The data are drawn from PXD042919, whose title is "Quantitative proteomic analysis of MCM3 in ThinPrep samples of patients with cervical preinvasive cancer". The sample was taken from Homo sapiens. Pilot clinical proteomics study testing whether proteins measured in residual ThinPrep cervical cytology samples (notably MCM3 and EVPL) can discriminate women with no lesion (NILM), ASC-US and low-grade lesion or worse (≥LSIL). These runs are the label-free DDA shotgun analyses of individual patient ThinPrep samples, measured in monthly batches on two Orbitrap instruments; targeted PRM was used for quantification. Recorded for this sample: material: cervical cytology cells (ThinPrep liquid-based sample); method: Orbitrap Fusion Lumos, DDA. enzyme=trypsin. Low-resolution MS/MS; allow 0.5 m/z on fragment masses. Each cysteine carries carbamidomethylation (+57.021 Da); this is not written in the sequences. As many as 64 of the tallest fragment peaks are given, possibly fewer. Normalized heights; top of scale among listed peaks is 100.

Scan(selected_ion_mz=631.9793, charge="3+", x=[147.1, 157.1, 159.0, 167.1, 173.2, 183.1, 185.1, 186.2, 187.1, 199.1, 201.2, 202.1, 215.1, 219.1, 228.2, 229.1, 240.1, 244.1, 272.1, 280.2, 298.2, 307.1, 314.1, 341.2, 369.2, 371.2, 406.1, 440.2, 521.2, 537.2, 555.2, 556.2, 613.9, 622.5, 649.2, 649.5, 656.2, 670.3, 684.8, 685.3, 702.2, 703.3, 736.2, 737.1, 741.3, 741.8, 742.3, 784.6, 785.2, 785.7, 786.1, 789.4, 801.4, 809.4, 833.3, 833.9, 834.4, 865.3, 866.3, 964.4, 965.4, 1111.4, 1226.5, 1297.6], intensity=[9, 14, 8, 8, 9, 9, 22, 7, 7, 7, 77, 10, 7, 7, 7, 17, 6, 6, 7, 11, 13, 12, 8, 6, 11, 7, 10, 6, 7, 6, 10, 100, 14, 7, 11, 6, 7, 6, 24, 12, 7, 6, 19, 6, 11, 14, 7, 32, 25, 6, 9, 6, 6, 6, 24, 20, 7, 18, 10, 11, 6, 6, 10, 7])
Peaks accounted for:
556.2	y9(2+)
201.2	a2
784.6	y14(2+)
684.8	y12(2+)
833.3	y15(2+)
736.2	y6
865.3	y7
229.1	b2
613.9	y10(2+)
741.8	y13(2+)
298.2	a3
307.1	y2
964.4	y8
649.2	y11(2+) or y5
1226.5	y10
406.1	y3
866.3	y7+i
147.1	y1
521.2	y4
1297.6	y11
1111.4	y9
737.1	y6+i
965.4	y8+i
Ranked matches:
- DLPSLAADFVESKDVCK (near certain, 99%)
Modifications: only the fixed ones
Theoretical neutral mass: 1892.9190 Da
Mass error: -1.5 ppm
Share of listed intensity explained: 56%
Bond coverage: 14 of 16
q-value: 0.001
Organism: Homo sapiens
Peptide ends: one end was not made by the enzyme